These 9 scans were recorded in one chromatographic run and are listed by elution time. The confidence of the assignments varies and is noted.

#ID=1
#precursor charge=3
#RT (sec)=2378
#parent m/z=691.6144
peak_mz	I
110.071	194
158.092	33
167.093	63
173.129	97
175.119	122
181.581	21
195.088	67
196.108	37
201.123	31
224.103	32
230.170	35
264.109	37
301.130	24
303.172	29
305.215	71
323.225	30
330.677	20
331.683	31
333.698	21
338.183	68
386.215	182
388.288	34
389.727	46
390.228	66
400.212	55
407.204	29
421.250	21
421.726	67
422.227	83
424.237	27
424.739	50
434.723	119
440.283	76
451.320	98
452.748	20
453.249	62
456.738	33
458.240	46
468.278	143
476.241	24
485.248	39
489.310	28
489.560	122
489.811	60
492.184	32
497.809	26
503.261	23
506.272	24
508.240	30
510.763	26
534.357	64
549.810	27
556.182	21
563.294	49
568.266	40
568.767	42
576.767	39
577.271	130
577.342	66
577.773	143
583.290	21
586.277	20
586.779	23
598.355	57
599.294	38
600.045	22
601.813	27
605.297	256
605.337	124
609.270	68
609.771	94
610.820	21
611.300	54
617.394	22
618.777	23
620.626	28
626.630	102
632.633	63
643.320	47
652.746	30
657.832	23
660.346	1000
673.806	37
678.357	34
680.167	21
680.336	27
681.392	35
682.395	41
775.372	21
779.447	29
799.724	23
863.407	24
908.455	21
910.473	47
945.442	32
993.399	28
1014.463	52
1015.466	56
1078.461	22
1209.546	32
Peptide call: (tmtpro)-YHGHS(ph)M(ox)SDPGVS(ph)YR [98%]
Modifications: a TMTpro tag on the N-terminus, phosphorylation on S5, oxidation on M6 and phosphorylation on S12 | Precursor error: +1.4 ppm | Intensity explained: 41% | Cleavages seen: 6 of 13
Marked peaks: y1 (175.119) | y2 (338.183) | b1 (468.278) | b2 (605.337) | b2²⁺ (303.172) | b3²⁺ (331.683) | b4²⁺ (400.212) | y1-NH3 (158.092) | y3-H3PO4 (407.204) | y4-H3PO4 (506.272) | y5-H3PO4 (563.294) | y6-H3PO4 (660.346) | y6-H3PO4²⁺ (330.677) | y7-H3PO4 (775.372) | b5-H3PO4²⁺ (434.723) | b6-H3PO4 (1015.466) | b6-H3PO4²⁺ (508.240) | b8-H3PO4²⁺ (609.270) | a1 (440.283) | a2 (577.342) | imm(H) (110.071) | tag ion (305.215) | b8-H3PO4²⁺ M+1 (609.771)

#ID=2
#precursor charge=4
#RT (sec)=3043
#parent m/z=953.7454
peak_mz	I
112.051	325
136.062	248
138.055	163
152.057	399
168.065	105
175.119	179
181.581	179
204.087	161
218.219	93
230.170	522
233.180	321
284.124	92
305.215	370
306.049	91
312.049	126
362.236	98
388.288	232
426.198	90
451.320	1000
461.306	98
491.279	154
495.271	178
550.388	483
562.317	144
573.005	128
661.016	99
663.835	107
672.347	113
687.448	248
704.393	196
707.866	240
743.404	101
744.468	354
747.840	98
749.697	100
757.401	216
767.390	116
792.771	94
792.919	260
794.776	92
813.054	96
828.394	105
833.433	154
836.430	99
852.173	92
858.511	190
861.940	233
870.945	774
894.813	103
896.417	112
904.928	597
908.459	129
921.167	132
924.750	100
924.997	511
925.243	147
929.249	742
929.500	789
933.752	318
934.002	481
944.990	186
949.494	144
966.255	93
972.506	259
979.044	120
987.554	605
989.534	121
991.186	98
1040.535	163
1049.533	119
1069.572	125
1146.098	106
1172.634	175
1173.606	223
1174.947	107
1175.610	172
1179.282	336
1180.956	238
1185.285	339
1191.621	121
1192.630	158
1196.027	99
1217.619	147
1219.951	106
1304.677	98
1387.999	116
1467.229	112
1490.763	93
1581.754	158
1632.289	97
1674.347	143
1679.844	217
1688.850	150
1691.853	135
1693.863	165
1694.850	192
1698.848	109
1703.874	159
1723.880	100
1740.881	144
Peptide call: (tmtpro)-GEAAAERPGEAAVASS(ph)PSK(tmtpro)ANGQENGHVK(tmtpro) [95%]
Modifications: a TMTpro tag on the N-terminus, phosphorylation on S16, a TMTpro tag on K19 and a TMTpro tag on K29 | Precursor error: +1.4 ppm | Intensity explained: 41% | Cleavages seen: 18 of 28 | Protein's organism: Homo sapiens
Marked peaks: y1 (451.320) | y2 (550.388) | y3 (687.448) | y4 (744.468) | y5 (858.511) | y6 (987.554) | y8 (1172.634) | b1 (362.236) | b2 (491.279) | b3 (562.317) | b5 (704.393) | b6 (833.433) | b7 (989.534) | b7²⁺ (495.271) | b11²⁺ (672.347) | b12²⁺ (707.866) | b13²⁺ (757.401) | b14²⁺ (792.919) | b15²⁺ (836.430) | y13-NH3²⁺ (979.044) | b7-NH3 (972.506) | b11-NH3²⁺ (663.835) | b16-H3PO4 (1740.881) | b16-H3PO4²⁺ (870.945) | precursor-H3PO4⁴⁺ (929.249) | precursor-NH3⁴⁺ (949.494) | internal PGE (284.124) | internal PGEAA (426.198) | tag ion (305.215) | precursor-H3PO4⁴⁺ M+1 (929.500)

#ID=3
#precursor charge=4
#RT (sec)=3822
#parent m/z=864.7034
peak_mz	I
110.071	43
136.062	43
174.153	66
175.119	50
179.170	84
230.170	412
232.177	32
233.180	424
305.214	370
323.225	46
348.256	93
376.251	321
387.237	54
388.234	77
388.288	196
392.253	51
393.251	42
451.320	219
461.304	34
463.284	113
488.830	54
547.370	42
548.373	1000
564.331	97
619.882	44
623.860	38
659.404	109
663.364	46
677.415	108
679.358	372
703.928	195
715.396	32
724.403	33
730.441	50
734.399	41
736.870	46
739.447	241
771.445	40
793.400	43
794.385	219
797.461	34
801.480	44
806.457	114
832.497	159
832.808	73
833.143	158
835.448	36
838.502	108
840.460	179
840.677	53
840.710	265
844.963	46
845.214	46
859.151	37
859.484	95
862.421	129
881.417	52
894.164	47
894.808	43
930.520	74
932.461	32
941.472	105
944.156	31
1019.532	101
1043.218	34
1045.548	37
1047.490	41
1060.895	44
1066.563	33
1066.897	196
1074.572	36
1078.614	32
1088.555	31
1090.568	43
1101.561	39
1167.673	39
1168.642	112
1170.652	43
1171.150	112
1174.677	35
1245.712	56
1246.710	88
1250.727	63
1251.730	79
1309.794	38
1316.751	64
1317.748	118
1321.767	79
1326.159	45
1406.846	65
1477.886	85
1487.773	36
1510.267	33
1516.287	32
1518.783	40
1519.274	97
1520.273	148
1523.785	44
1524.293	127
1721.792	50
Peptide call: (tmtpro)-ASTDNS(ph)PSSK(tmtpro)AEDAPAK(tmtpro)EEPK(tmtpro) [90%]
Modifications: a TMTpro tag on the N-terminus, phosphorylation on S6, a TMTpro tag on K10, a TMTpro tag on K17 and a TMTpro tag on K21 | Precursor error: -3.8 ppm | Intensity explained: 42% | Cleavages seen: 15 of 20 | Protein's organism: Homo sapiens
Marked peaks: y1 (451.320) | y2 (548.373) | y3 (677.415) | y4 (806.457) | y5²⁺ (619.882) | y6 (1309.794) | y7 (1406.846) | y7²⁺ (703.928) | y8 (1477.886) | y8²⁺ (739.447) | y13³⁺ (771.445) | y15³⁺ (832.808) | b1 (376.251) | b2 (463.284) | b3 (564.331) | b4 (679.358) | b5 (793.400) | y3-H2O (659.404) | y8-H2O²⁺ (730.441) | b6-H3PO4 (862.421) | a1 (348.256) | internal PAK(tmtpro)EE (859.484) | tag ion (305.214) | y15³⁺ M+1 (833.143)

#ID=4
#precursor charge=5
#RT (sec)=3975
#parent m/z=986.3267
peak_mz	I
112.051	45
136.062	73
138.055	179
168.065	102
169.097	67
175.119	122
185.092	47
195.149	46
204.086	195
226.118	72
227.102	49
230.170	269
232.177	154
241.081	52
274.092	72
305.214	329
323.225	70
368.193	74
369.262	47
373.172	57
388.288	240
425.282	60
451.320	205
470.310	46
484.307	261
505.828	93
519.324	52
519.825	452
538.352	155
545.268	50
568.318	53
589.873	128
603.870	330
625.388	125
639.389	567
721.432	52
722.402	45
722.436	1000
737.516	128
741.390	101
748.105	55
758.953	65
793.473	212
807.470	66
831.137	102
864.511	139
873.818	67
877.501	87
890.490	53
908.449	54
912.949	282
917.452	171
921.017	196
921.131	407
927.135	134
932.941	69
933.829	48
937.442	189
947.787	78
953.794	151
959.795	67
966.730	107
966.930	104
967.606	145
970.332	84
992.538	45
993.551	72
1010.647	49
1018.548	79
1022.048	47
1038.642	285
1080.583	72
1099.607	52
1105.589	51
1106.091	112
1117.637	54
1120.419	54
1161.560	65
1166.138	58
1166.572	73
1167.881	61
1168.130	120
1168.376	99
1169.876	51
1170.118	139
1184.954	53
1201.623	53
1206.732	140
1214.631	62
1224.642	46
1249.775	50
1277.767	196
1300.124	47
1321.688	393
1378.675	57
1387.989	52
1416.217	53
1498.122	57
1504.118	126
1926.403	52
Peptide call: (tmtpro)-K(tmtpro)TEAPAAPAAQETK(tmtpro)S(ph)DGAPASDSK(tmtpro)PGSSEAAPSSK(tmtpro) [60%]; alternatively (tmtpro)-K(tmtpro)TEAPAAPAAQET(ph)K(tmtpro)SDGAPASDSK(tmtpro)PGSSEAAPSSK(tmtpro) [40%]
Too few site-determining ions to place the modification firmly.
Protein's organism: Homo sapiens
Marked peaks (first sequence): y1 (451.320) | y2 (538.352) | y3 (625.388) | y4 (722.436) | y5 (793.473) | y6 (864.511) | y7 (993.551) | y8 (1080.583) | y10 (1224.642) | y11 (1321.688) | y12²⁺ (877.501) | y13²⁺ (921.017) | y15²⁺ (1022.048) | y17²⁺ (1106.091) | y19²⁺ (1170.118) | b1 (737.516) | b1²⁺ (369.262) | b3 (967.606) | b3²⁺ (484.307) | b4 (1038.642) | b4²⁺ (519.825) | b6 (1206.732) | b6²⁺ (603.870) | b7 (1277.767) | b7²⁺ (639.389) | b10²⁺ (758.953) | a4 (1010.647) | a7 (1249.775) | precursor-H3PO4⁵⁺ (966.730) | internal AP (169.097) | internal PS (185.092) | internal GAP (226.118) | internal PAAQ (368.193) | internal SDSK(tmtpro) (722.402) | internal PASDSK(tmtpro) (890.490) | tag ion (305.214) | precursor-H3PO4⁵⁺ M+1 (966.930)

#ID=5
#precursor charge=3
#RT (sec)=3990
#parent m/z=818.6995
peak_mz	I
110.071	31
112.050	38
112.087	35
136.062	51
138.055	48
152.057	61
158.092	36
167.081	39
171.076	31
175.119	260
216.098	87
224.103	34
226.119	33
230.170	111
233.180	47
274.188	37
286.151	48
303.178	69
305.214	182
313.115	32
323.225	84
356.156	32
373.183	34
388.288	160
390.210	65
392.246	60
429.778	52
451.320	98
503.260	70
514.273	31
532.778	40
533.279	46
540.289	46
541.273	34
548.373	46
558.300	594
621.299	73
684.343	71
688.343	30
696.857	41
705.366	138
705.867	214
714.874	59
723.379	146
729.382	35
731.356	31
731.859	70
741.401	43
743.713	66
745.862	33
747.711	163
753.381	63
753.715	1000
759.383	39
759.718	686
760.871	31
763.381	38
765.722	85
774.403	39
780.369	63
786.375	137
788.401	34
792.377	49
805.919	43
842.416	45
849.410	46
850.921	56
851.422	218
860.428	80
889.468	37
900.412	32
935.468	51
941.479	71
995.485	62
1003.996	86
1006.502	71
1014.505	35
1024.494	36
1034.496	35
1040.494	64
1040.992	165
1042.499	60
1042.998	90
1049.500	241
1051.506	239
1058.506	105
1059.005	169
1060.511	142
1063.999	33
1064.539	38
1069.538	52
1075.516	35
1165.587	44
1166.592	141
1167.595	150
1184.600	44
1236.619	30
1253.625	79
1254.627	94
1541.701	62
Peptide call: (tmtpro)-SC(cam)S(ph)IDRSPGAGSLGS(ph)PASQR [90%]; alternatively (tmtpro)-S(ph)C(cam)SIDRSPGAGSLGS(ph)PASQR [10%]
Too few site-determining ions to place the modification firmly.
Modifications: a TMTpro tag on the N-terminus, carbamidomethylation on C2, phosphorylation on S3 and phosphorylation on S15 | Precursor error: +1.4 ppm | Intensity explained: 30% | Cleavages seen: 5 of 19 | Protein's organism: Homo sapiens
Marked peaks (first sequence): y1 (175.119) | y2 (303.178) | y3 (390.210) | y5 (558.300) | b1 (392.246) | y1-NH3 (158.092) | y2-NH3 (286.151) | y3-NH3 (373.183) | y5-H2O (540.289) | y5-NH3 (541.273) | y7-H3PO4 (684.343) | y10-H3PO4 (941.479) | y12-H3PO4 (1069.538) | y13-H3PO4 (1166.592) | y14-H3PO4 (1253.625) | y15-H3PO4²⁺ (705.366) | b3-H3PO4 (621.299) | b5-H3PO4 (849.410) | b6-H3PO4²⁺ (503.260) | b12-H3PO4²⁺ (731.356) | internal AGS (216.098) | internal PGA (226.119) | imm(R-NH3) (112.087) | tag ion (305.214) | y15-H3PO4²⁺ M+1 (705.867) | y13-H3PO4 M+1 (1167.595) | y14-H3PO4 M+1 (1254.627)

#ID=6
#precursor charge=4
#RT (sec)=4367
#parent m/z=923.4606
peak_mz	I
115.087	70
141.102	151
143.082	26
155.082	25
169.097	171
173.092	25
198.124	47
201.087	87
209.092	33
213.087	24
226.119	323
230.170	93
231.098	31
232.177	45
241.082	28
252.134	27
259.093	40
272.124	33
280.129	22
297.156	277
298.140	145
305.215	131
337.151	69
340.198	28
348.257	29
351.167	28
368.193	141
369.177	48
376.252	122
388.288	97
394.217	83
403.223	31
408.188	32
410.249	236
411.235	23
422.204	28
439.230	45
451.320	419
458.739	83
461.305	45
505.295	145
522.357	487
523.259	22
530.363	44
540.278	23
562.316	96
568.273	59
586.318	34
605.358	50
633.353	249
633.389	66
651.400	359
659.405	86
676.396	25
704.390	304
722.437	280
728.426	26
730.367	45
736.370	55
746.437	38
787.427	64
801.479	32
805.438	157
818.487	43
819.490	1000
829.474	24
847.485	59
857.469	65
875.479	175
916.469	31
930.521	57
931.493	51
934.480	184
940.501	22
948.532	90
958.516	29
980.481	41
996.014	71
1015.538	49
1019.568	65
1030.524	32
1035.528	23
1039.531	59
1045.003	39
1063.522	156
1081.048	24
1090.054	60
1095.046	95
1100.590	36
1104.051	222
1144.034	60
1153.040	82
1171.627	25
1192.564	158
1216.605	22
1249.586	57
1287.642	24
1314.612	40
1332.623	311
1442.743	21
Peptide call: (tmtpro)-AEGAATEEEGT(ph)PK(tmtpro)ESEPQAAAEPAEAK(tmtpro) [99%]
Modifications: a TMTpro tag on the N-terminus, phosphorylation on T11, a TMTpro tag on K13 and a TMTpro tag on K27 | Precursor error: +0.1 ppm | Intensity explained: 83% | Cleavages seen: 20 of 26 | Protein's organism: Homo sapiens
Marked peaks: y1 (451.320) | y2 (522.357) | y3 (651.400) | y4 (722.437) | y5 (819.490) | y5²⁺ (410.249) | y6 (948.532) | y7 (1019.568) | b1 (376.252) | b2 (505.295) | b3 (562.316) | b4 (633.353) | b5 (704.390) | b6 (805.438) | b7 (934.480) | b8 (1063.522) | b9 (1192.564) | b10 (1249.586) | b13²⁺ (980.481) | b14²⁺ (1045.003) | b16²⁺ (1153.040) | y3-H2O (633.389) | y5-H2O (801.479) | y6-H2O (930.521) | b6-H2O (787.427) | b7-H2O (916.469) | b11-H3PO4 (1332.623) | b14-H3PO4²⁺ (996.014) | b15-H3PO4²⁺ (1039.531) | b16-H3PO4²⁺ (1104.051) | b16-H2O²⁺ (1144.034) | b18-H3PO4²⁺ (1216.605) | b20-H3PO4²⁺ (1287.642) | a1 (348.257) | a4 (605.358) | a5 (676.396) | a8 (1035.528) | internal AA-CO (115.087) | internal PA-CO (141.102) | internal AA (143.082) | internal AT-H2O (155.082) | internal PA (169.097) | internal AT (173.092) | internal PQ-CO (198.124) | internal AE (201.087) | internal TE-H2O (213.087) | internal PQ (226.119) | internal TE (231.098) | internal EE-H2O (241.082) | internal EE (259.093) | internal AAE (272.124) | internal AEP-H2O (280.129) | internal PQA (297.156) | internal AEP (298.140) | internal PQAA (368.193) | internal AAEP (369.177) | internal PQAAA (439.230) | internal PK(tmtpro) (530.363) | internal PQAAAE (568.273) | internal PK(tmtpro)E (659.405) | internal PK(tmtpro)ES (746.437) | internal PK(tmtpro)ESE (875.479) | tag ion (305.215)

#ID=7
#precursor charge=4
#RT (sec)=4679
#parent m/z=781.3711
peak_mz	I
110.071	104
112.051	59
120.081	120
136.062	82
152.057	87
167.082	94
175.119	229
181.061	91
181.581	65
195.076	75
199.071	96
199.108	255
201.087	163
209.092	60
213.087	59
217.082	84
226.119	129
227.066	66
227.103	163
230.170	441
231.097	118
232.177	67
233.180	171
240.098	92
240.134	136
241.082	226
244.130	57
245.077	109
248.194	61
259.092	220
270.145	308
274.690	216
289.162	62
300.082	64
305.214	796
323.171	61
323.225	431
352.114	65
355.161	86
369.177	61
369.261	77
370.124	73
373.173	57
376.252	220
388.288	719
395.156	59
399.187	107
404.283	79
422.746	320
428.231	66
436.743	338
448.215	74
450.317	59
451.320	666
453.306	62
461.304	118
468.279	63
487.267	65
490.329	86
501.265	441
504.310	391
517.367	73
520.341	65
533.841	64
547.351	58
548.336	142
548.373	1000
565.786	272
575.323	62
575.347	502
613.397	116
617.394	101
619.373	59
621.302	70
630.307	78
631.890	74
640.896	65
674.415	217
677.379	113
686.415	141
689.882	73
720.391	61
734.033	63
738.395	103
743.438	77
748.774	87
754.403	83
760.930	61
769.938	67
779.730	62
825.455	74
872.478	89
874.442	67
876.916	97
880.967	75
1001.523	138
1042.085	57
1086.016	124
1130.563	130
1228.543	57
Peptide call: (tmtpro)-AQAVS(ph)EEEEEEEGK(tmtpro)SSS(ph)PK(tmtpro) [80%]; alternatively (tmtpro)-AQAVS(ph)EEEEEEEGK(tmtpro)SS(ph)SPK(tmtpro) [10%]; alternatively (tmtpro)-AQAVS(ph)EEEEEEEGK(tmtpro)S(ph)SSPK(tmtpro) [5%]
Too few site-determining ions to place the modification firmly.
Protein's organism: Homo sapiens
Marked peaks (first sequence): y1 (451.320) | y2 (548.373) | y2²⁺ (274.690) | y7²⁺ (689.882) | y8²⁺ (754.403) | b1 (376.252) | b2 (504.310) | b3 (575.347) | b4 (674.415) | b8 (1228.543) | y3-H3PO4 (617.394) | y7-H3PO4²⁺ (640.896) | y9-H3PO4²⁺ (769.938) | y10-H2O²⁺ (874.442) | b5-H3PO4 (743.438) | b6-H3PO4 (872.478) | b7-H3PO4 (1001.523) | b8-H3PO4 (1130.563) | a3 (547.351) | internal EGK(tmtpro) (619.373) | tag ion (305.214)

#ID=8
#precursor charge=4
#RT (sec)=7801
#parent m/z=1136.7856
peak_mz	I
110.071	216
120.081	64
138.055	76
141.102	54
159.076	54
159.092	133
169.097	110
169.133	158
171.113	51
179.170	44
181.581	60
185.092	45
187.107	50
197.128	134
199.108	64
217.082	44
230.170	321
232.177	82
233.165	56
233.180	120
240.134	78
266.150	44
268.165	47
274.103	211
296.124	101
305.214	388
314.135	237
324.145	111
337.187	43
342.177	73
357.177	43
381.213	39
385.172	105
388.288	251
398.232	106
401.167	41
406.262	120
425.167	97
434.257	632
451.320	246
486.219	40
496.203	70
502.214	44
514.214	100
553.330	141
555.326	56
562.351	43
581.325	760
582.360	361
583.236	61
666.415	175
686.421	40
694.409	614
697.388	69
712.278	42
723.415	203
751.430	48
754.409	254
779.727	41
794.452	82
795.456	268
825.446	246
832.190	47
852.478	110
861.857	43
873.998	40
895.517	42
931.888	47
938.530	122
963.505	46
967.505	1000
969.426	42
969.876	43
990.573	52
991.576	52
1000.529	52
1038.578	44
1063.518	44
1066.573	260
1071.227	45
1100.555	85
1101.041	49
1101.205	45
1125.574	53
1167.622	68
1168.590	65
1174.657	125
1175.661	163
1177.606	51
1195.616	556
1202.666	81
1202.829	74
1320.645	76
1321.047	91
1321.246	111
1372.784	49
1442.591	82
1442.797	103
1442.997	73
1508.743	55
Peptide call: (tmtpro)-EFITGDVEPTDAESEWHS(ph)ENEEEEK(tmtpro)LAGDMK(tmtpro) [90%]; alternatively (tmtpro)-EFITGDVEPTDAES(ph)EWHSENEEEEK(tmtpro)LAGDMK(tmtpro) [5%]
Too few site-determining ions to place the modification firmly.
Modifications: a TMTpro tag on the N-terminus, phosphorylation on S18, a TMTpro tag on K25 and a TMTpro tag on K31 | Precursor error: +1.1 ppm | Intensity explained: 64% | Cleavages seen: 15 of 30 | Protein's organism: Homo sapiens
Marked peaks (first sequence): y1 (451.320) | y2 (582.360) | y3 (697.388) | y4 (754.409) | y5 (825.446) | y6 (938.530) | b1 (434.257) | b2 (581.325) | b3 (694.409) | b4 (795.456) | b5 (852.478) | b6 (967.505) | b7 (1066.573) | b8 (1195.616) | b11 (1508.743) | y15-H3PO4²⁺ (1168.590) | b8-H2O (1177.606) | b20-NH3²⁺ (1321.047) | a1 (406.262) | a2 (553.330) | a3 (666.415) | a7 (1038.578) | a8 (1167.622) | internal TG (159.076) | internal PT-CO (171.113) | internal PT (199.108) | internal TD (217.082) | internal TGD (274.103) | internal PTD-H2O (296.124) | internal PTD (314.135) | internal WH (324.145) | internal LAGD (357.177) | internal PTDA (385.172) | internal GDVE (401.167) | internal PTDAE (514.214) | internal EK(tmtpro) (562.351) | imm(H) (110.071) | imm(F) (120.081) | imm(W) (159.092) | tag ion (305.214)

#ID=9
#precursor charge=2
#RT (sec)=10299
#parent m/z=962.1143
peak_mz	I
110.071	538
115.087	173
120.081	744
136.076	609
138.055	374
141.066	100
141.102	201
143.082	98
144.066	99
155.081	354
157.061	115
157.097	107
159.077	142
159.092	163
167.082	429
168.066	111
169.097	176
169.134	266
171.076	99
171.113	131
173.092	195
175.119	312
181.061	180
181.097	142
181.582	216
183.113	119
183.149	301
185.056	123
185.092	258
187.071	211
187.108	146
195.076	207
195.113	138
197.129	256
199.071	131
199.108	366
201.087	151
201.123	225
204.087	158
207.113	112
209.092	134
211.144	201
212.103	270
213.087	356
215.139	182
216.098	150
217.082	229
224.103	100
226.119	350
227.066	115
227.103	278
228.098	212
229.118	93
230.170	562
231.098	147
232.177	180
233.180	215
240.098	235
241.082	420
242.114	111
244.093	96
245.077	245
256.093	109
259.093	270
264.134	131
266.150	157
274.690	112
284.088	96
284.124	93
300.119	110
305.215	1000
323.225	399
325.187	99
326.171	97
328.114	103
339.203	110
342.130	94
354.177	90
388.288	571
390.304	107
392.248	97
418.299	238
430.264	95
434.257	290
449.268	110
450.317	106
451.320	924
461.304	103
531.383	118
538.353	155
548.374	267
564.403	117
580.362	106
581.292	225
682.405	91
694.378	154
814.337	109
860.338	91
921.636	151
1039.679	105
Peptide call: no reliable match

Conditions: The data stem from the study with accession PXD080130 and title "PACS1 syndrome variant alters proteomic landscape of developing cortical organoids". The analysed material came from Homo sapiens. Sample conditions: material: cortical organoids. The protein sample was treated with trypsin for digestion. Spectra from Orbitrap Fusion Lumos, fragmentation method HCD.